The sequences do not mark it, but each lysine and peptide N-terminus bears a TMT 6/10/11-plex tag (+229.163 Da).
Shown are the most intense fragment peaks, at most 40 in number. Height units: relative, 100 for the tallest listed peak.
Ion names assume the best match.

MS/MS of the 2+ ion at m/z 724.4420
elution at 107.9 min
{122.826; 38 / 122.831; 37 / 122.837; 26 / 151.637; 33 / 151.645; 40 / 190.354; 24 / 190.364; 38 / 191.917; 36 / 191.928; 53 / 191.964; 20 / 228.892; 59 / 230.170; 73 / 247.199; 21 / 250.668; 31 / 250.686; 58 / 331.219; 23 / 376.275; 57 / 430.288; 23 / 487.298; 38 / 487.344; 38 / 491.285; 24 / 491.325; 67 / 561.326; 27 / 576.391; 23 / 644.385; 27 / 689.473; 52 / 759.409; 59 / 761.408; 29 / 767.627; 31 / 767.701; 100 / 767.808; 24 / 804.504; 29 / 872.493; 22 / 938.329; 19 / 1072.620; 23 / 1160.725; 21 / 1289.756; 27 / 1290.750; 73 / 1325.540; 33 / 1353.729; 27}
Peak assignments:
376.275 y1
576.391 y3
689.473 y4
804.504 y5
331.219 b1
430.288 b2
644.385 b4
759.409 b5
872.493 b6
1072.620 b8
230.170 intact tag
Interpretation: TVVN(deam)DISLK
Confidence in the match: secure, 98%
Other contenders: none
Mods: deamidation on N4 | Theoretical neutral mass: 1446.8699 Da | Error: -0.3 ppm | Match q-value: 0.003 | Stretches of unproven order: V3-N4, S7-L8

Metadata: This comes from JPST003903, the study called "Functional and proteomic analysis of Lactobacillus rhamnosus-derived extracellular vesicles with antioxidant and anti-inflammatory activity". Organism(s): Lacticaseibacillus rhamnosus. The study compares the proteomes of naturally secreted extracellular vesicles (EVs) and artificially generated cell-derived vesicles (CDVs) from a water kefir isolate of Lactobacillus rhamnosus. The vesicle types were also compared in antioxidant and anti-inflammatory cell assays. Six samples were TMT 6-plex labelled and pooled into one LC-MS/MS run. Conditions of this sample: strain: BS-Pro-8 (KCTC 15876BP); material: bacterial vesicles (extracellular vesicles and cell-derived vesicles, pooled); method: TMT 6-plex, nano-LC C18, Orbitrap Exploris 480; tmt channels: extracellular vesicles and cell-derived vesicles. Cleavage enzyme: trypsin. Fragmentation type: HCD.